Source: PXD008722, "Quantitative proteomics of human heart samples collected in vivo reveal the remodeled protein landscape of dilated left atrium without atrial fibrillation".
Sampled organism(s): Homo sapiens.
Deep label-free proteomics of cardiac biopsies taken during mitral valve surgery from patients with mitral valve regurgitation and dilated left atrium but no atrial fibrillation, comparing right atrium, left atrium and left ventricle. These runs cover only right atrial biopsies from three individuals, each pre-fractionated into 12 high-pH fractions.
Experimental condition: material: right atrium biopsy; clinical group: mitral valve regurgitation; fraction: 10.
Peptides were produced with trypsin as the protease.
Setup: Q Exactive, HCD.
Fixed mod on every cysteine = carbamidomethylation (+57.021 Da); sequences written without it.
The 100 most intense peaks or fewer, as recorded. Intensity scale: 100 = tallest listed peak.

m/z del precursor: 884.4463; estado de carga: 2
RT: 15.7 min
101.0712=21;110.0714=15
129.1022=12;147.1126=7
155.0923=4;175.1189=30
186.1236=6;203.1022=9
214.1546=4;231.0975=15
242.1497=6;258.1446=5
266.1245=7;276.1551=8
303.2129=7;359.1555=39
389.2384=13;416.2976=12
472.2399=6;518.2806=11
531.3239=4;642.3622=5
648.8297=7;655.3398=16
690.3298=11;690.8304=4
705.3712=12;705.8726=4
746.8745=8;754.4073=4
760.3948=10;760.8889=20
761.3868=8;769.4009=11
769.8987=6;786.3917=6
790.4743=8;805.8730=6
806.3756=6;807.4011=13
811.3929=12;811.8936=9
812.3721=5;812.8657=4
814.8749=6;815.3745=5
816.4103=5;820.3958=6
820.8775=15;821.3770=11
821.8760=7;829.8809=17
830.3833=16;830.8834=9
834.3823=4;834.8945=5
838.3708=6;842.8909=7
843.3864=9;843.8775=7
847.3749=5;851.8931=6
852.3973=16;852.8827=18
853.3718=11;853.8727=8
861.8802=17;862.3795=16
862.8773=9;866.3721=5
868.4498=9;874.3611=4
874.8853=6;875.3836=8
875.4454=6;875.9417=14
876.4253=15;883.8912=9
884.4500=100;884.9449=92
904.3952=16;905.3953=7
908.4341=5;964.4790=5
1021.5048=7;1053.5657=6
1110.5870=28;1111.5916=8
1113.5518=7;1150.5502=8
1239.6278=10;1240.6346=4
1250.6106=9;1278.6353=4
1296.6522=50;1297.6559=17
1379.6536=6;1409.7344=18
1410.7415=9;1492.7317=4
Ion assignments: {"101.0712": "Q immonium", "110.0714": "H immonium", "129.1022": "y1-H2O", "147.1126": "y1", "186.1236": "internal GK", "203.1022": "a2", "214.1546": "internal QL-CO", "231.0975": "b2", "242.1497": "internal QL", "258.1446": "y2-H2O", "276.1551": "y2", "359.1555": "b3", "389.2384": "y3", "472.2399": "b4", "518.2806": "y4", "648.8297": "y12^2", "655.3398": "y5", "690.3298": "b13^2", "690.8304": "b13^2 13C", "705.3712": "y13^2", "705.8726": "y13^2 13C", "746.8745": "b14^2", "754.4073": "y6", "760.3948": "y14-H2O^2", "760.8889": "y14-NH3^2", "761.3868": "y14-NH3^2 13C", "769.4009": "y14^2", "769.8987": "y14^2 13C", "811.3929": "b15^2", "811.8936": "b15^2 13C", "868.4498": "y7", "875.4454": "precursor-H2O^2", "884.4500": "precursor^2", "884.9449": "precursor^2 13C", "1053.5657": "y9", "1110.5870": "y10", "1111.5916": "y10 13C", "1113.5518": "b11", "1239.6278": "y11", "1240.6346": "y11 13C", "1250.6106": "b12", "1278.6353": "y12-H2O", "1296.6522": "y12", "1297.6559": "y12 13C", "1379.6536": "b13", "1409.7344": "y13", "1410.7415": "y13 13C", "1492.7317": "b14"}
Rank 1: TEQLGEGGKNVHELEK
Probability correct: 0.99
Competing matches: -
Mods: none | Calculated monoisotopic mass: 1766.8799 Da | Error: -1.0 ppm | Matched intensity: 60% | Bonds covered: 13 of 15 | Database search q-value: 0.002 | Taxon: Homo sapiens | Residues whose order the peaks leave open: T1-E2, G8-K9